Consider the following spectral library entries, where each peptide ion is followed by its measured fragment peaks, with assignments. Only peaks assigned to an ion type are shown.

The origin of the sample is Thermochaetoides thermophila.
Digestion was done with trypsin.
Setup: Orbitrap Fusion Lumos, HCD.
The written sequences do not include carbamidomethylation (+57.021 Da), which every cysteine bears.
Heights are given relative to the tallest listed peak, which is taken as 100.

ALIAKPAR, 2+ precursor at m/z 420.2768
185.13 38 b2
200.14 7 int(AK)
236.16 4 y4^2
271.67 7 y5^2
298.21 12 b3
326.18 8 y3-17
328.22 29 y6^2
343.21 44 y3
384.76 7 y7^2
471.30 32 y4
542.34 100 y5
655.42 56 y6
Conf.: 99%